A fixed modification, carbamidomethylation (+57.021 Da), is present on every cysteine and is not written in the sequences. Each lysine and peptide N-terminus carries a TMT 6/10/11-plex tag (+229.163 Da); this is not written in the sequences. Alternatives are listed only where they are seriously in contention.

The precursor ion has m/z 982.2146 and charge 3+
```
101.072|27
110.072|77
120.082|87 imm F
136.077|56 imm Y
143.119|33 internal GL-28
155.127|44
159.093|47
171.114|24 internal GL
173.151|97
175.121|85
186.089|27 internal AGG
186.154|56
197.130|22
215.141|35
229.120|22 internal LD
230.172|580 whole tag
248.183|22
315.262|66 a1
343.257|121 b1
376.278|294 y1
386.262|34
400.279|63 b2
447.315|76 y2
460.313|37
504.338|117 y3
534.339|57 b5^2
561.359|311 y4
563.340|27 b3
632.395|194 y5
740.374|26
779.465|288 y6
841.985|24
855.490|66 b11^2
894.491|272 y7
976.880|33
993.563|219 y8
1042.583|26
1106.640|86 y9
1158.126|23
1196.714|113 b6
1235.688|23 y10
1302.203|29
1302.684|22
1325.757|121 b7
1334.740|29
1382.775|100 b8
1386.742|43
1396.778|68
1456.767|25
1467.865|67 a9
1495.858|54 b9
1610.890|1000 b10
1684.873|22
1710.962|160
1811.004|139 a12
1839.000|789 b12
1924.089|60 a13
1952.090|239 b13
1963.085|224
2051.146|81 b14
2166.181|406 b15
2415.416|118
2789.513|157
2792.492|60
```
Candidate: LGYFKEEGLDVEIVDFAGGAK
Chance of being right: 99%
Modified residues: only the fixed ones
Chemical formula: C128[13C]12H217N26[15N]3O39
Theoretical neutral mass: 2943.6202 Da
Intensity explained: 79%
Bond coverage: 19 of 20
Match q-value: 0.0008
Protein match: ABC-type transporter, periplasmic component (H16_A2383, Q0K943)
Position in protein: 59-79
Measured neutral mass: 2943.622 Da

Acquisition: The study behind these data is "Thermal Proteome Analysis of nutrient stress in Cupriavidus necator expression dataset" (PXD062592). The material is from Cupriavidus necator H16. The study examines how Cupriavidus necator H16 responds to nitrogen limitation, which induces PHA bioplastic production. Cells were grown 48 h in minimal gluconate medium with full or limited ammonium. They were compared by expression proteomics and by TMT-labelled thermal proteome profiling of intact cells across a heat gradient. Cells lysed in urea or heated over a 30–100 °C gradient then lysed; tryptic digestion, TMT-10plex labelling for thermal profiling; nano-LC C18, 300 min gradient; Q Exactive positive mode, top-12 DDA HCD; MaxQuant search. Conditions of this sample: strain: H16; material: cells. enzyme=trypsin. The mass spectrometer used for acquisition was Q Exactive. Multiply charged fragments may be listed at their singly charged m/z, since the data were charge-deconvoluted.